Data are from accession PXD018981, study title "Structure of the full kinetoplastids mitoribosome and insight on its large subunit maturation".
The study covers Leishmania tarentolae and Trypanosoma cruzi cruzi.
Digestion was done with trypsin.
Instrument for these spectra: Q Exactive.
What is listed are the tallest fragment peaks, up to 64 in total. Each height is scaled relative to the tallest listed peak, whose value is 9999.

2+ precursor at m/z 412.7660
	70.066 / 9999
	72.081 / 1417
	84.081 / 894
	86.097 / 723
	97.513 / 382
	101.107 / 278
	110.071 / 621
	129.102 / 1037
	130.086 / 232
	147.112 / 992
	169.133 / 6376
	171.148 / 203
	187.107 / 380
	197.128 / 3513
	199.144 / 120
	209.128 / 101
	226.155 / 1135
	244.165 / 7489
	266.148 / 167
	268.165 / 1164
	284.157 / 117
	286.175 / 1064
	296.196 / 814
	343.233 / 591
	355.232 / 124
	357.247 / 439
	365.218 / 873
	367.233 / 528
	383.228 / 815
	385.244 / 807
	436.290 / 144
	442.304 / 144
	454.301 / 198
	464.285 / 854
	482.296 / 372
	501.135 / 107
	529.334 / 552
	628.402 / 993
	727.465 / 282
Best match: PVVSVVPK (prob. 99%)
Modified residues: none
Theoretical neutral mass: 823.5167 Da
Precursor error: +0.9 ppm
Matched intensity: 93%
Bonds covered: 7 of 7
Neutral mass: 823.517 Da
Specificity: one end was not made by the enzyme
Fragment annotation:
  70.07 Imm-P
  72.08 Imm-V
  84.08 Imm-K-NH3
  101.11 Imm-K
  129.10 y1-H2O
  130.09 y1-NH3
  147.11 y1
  169.13 a2
  171.15 int. VV-CO
  187.11 int. VS
  197.13 b2
  199.14 int. VV
  226.16 y2-H2O
  244.17 y2
  268.17 int. VVS-H2O
  286.18 int. VVS
  296.20 b3
  343.23 y3
  355.23 y7-H2O 2+
  365.22 b4-H2O
  383.23 b4
  385.24 int. VVSV
  442.30 y4
  454.30 a5
  464.29 b5-H2O
  482.30 b5
  529.33 y5
  628.40 y6
  727.47 y7